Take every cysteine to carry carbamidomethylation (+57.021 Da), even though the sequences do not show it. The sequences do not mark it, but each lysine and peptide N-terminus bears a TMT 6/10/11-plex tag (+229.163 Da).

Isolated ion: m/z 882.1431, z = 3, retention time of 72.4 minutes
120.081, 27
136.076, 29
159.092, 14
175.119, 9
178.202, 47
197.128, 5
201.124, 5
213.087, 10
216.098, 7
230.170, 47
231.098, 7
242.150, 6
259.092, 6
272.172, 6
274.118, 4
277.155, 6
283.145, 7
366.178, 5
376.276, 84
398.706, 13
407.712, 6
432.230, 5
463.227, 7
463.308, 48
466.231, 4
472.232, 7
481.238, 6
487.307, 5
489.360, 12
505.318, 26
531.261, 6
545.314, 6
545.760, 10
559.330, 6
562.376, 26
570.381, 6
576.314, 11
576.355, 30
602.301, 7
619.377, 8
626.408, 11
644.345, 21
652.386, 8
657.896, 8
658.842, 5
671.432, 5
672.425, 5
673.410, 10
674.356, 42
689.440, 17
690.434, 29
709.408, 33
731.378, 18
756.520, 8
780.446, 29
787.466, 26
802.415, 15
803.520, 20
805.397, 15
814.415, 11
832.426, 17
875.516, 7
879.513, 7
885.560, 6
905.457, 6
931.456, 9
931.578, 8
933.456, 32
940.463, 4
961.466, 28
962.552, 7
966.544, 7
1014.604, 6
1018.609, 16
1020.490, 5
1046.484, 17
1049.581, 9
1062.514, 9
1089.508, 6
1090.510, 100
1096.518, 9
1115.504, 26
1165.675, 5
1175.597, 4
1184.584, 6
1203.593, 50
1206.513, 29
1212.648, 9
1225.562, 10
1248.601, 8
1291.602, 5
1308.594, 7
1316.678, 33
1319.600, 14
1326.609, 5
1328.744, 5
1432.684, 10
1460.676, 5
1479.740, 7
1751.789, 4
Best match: GDELSTEELLYFSQLQVSK (99%)
Modifications: only the fixed ones
Monoisotopic mass: 2643.4049 Da
Mass error: +1.0 ppm
Matched intensity: 48%
Backbone bonds with an ion: 16 of 18
From protein: TBC1 domain family member 8B (Tbc1d8b, A3KGB4)
Protein's organism: Mus musculus
What each peak is: 120.08 is immonium F, 136.08 is immonium Y, 201.12 is LS internal, 213.09 is TE-18 internal, 216.10 is SQ internal, 230.17 is tag ion, 231.10 is TE internal, 242.15 is QL internal, 259.09 is EE internal, 277.16 is LY internal, 376.28 is y1, 463.31 is y2, 531.26 is b3, 562.38 is y3, 644.35 is b4, 672.43 is y4-18, 673.41 is y4-17, 690.43 is y4, 731.38 is b5, 803.52 is y5, 814.42 is b6-18, 832.43 is b6, 931.58 is y6, 961.47 is b7, 1018.61 is y7, 1062.51 is a8, 1090.51 is b8, 1165.68 is y8, 1175.60 is a9, 1203.59 is b9, 1316.68 is b10, 1328.74 is y9, 1479.74 is b11

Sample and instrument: The sample was obtained from Mus musculus. Sample details: run type: fraction series; material: liver; genotype: Hlcs floxed; time: 24 h fasted; tmt mix: eGFP-injected control and iCre-injected Hlcs liver knockout; fraction: 3. The protease here was trypsin. MS instrument: Orbitrap Fusion Lumos | fragmentation: HCD.